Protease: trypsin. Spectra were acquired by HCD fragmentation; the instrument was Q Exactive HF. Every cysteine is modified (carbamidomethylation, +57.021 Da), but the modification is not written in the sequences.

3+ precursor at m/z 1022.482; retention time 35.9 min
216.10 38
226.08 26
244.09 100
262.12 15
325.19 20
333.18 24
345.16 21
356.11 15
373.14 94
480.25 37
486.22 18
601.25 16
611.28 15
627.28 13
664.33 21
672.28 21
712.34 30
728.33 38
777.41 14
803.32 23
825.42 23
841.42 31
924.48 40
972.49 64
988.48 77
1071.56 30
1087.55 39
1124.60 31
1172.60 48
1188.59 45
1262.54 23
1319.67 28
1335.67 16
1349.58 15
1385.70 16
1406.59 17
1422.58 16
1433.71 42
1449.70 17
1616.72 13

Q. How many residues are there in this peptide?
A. 27 amino acid residues.

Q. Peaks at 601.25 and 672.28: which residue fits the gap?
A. Here the gap is 71.03, a match for alanine (A) with its residue mass of 71.04.

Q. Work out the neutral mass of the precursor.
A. 3064.424 Da, the result of (m/z minus 1.00728) times 3.

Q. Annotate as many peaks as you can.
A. y3+ +GEK = 333.18 | y4+ +F = 480.25 | y5+ +M(ox) = 627.28 | y6+ +T = 728.33 | y7+ +L = 841.42 | y8+ +F = 988.48 | y9+ +V = 1087.55 | y10+ +T = 1188.59 | y11+ +F = 1335.67 | y12+ +N = 1449.70 | b2+ +NE = 244.09 | b3+ +E = 373.14 | b4+ +L = 486.22 | b5+ +D = 601.25 | b6+ +A = 672.28 | b7+ +M = 803.32 | b11+ = 1262.54 | b12+ +S = 1349.58 | b13+ +G = 1406.59 | b15+ +PI = 1616.72 | y6-CH4SO+ = 664.33 | y8-CH4SO+ = 924.48 | y10-CH4SO+ = 1124.60 | b2-H2O+ = 226.08 | b3-NH3+ = 356.11 | a2+ = 216.10 | int(NF) = 262.12 | int(PIN) = 325.19

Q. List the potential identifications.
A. {"NEELDAMMKEASGPINFTVFLTM(ox)FGEK": "very high"}